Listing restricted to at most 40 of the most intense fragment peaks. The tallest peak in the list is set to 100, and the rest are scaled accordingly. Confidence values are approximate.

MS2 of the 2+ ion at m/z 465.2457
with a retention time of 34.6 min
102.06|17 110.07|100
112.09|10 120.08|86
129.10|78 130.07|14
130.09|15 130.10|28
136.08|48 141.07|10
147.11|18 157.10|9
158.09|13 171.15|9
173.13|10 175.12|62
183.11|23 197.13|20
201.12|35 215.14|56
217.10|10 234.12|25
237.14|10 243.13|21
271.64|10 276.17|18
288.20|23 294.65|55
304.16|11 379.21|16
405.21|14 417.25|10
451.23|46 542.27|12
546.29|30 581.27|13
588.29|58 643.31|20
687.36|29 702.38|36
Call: ELVHFER
Reliability: 0.98
Elemental formula: C42H64N12O12
Theoretical neutral mass: 928.4767 Da
Intensity explained: 51%
Source protein: FACT complex subunit spt16 (dre4, Q8IRG6)
Location: 847-853
Taxon: Drosophila melanogaster
Residues the ladder does not order: E1-L2
Peak labels: 110.07 (Imm-H) | 120.08 (Imm-F) | 175.12 (y1) | 588.29 (y4) | 215.14 (a2) | 294.65 (y4^2+) | 451.23 (y3) | 687.36 (y5) | 243.13 (b2) | 102.06 (a1) | 158.09 (y1-NH3) | 304.16 (y2) | 237.14 (internal VH) | 112.09 (Imm-R-NH3)

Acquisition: Sample origin: Drosophila melanogaster. Cleaved with trypsin. The instrument in this experiment was Q Exactive; ions were fragmented by HCD.